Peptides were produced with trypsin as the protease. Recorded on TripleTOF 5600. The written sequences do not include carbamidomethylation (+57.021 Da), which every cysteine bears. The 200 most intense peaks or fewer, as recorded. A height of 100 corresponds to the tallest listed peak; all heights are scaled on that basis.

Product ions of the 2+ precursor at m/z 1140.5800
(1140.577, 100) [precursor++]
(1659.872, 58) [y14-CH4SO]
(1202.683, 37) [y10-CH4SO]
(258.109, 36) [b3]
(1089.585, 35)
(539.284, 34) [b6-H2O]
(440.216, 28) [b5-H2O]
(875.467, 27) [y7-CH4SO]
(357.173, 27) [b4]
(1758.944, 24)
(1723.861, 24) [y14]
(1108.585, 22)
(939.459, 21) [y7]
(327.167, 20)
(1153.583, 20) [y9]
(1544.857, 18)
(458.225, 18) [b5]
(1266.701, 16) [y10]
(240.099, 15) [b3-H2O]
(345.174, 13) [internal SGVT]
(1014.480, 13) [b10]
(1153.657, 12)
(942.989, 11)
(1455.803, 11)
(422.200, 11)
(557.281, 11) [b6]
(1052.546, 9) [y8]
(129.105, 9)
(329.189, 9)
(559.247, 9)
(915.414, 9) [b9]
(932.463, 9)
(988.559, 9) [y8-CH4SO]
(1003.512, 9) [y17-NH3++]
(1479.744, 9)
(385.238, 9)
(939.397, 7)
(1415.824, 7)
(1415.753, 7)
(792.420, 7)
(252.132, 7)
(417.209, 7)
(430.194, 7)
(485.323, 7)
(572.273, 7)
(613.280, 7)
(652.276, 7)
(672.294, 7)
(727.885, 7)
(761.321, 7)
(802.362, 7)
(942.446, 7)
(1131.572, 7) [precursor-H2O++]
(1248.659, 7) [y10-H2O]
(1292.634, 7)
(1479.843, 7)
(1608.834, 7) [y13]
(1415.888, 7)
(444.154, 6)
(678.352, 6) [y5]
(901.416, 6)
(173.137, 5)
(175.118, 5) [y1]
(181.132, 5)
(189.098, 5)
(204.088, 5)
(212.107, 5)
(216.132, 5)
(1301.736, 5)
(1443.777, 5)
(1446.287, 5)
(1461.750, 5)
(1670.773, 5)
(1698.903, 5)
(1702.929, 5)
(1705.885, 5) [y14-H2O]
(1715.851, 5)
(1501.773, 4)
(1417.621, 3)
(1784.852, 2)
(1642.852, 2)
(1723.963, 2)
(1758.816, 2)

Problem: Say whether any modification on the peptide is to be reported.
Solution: Yes, the peptide bears acetylation on the N-terminus and oxidation on M17.

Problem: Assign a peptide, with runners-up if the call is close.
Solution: [+42.0106]-ASGVTVDENVLTIFNEM[+15.9949]KVR
Match confidence: almost certain, 99%

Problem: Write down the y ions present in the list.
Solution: y1, y5, y7, y8, y9, y10, y13 and y14.

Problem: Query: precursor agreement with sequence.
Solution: With a calculated m/z of 1140.5807, the error comes to -0.6 ppm.

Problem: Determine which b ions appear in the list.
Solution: b3, b4, b5, b6, b9 and b10.

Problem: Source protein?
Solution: Cofilin 1 (A0A8C1U8P6), residues 42 to 61; it is shared, with other genes numbering 1.